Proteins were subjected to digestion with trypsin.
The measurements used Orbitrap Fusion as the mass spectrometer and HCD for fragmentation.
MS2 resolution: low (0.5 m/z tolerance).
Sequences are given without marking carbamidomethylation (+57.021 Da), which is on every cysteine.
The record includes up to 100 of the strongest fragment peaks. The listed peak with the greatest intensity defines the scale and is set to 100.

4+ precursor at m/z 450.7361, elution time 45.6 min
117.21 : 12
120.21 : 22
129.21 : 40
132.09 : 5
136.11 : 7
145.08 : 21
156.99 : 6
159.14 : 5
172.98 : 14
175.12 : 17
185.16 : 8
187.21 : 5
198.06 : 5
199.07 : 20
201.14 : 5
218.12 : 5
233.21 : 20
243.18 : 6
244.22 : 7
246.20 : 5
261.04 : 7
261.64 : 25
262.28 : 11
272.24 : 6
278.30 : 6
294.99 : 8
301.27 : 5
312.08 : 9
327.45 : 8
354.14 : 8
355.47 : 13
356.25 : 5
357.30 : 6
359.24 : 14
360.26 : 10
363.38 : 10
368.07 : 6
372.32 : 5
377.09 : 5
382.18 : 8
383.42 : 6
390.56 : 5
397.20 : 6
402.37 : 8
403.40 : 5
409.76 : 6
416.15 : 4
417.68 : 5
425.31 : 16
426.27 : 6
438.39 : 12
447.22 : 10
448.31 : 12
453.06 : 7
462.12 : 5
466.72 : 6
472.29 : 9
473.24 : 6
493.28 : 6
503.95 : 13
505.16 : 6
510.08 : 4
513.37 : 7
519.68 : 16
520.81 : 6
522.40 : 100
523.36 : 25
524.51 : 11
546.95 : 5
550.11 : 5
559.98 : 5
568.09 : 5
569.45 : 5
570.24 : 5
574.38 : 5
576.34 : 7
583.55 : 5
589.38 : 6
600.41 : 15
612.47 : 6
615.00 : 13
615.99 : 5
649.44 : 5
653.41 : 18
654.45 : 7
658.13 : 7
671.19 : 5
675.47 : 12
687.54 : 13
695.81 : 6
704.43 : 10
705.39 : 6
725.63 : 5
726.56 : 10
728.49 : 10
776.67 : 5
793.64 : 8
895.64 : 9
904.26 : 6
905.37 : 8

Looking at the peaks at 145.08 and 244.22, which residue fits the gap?
The gap is 99.14, which matches valine (V), residue mass 99.07.

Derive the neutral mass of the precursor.
1798.915 Da, calculated as (m/z − 1.00728) × 4.

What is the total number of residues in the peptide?
Length: 17 residues.

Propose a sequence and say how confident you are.
SGVSIKGFEGGQMPLHR
Assignment confidence: confident, 99%
Runners-up: none found

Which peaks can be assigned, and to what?
120.21 F immonium, 145.08 b2, 175.12 y1, 244.22 b3, 312.08 y2, 327.45 y5++, 425.31 y3, 448.31 y8++, 503.95 y9-H2O++, 519.68 y14+++, 522.40 y4, 523.36 y4 iso1, 615.00 y11++, 653.41 y5, 654.45 y5 iso1, 726.56 y13-H2O++, 895.64 y8, 905.37 b9

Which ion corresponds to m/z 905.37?
m/z 905.37 = b9; the first 9 residues (SGVSIKGFE), charge 1+.